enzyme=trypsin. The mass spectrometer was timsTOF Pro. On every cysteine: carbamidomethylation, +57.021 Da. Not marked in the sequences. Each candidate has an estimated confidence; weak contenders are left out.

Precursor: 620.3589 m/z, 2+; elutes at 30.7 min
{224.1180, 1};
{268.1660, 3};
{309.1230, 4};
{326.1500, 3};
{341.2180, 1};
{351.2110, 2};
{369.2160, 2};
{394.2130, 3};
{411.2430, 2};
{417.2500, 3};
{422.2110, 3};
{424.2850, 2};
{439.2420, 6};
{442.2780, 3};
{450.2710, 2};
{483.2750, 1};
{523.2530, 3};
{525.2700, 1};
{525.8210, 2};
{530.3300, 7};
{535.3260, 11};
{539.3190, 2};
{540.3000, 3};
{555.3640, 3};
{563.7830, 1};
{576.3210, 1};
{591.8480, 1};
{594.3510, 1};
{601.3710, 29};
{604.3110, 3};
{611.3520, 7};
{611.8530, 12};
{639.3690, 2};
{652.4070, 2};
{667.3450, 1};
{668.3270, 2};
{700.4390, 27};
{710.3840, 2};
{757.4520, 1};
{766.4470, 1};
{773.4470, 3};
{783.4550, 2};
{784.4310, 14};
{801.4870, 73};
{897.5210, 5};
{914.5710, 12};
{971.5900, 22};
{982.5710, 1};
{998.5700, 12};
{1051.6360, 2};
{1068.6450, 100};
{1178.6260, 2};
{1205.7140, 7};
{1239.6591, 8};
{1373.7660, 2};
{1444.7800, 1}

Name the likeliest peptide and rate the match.
GNPGITVALLER (99%)

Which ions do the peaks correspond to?
* 268.1660 = int(PGI)
* 309.1230 = b4-NH3
* 326.1500 = b4
* 369.2160 = int(PGIT)
* 417.2500 = y3
* 422.2110 = b5-NH3
* 523.2530 = b6-NH3
* 525.8210 = y10-H2O 2+
* 530.3300 = y4
* 539.3190 = int(PGITVA)
* 591.8480 = y11 2+
* 601.3710 = y5
* 611.3520 = precursor-H2O 2+
* 611.8530 = precursor-NH3 2+
* 700.4390 = y6
* 710.3840 = b8
* 801.4870 = y7
* 914.5710 = y8
* 971.5900 = y9
* 1068.6450 = y10

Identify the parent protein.
Acyl-coenzyme A dehydrogenase (L917_18051, W2KAS3), residues 272 to 283; it is shared, with other genes numbering 5.

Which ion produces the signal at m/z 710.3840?
m/z 710.3840 corresponds to b8, i.e. the first 8 residues (GNPGITVA), charge 1+.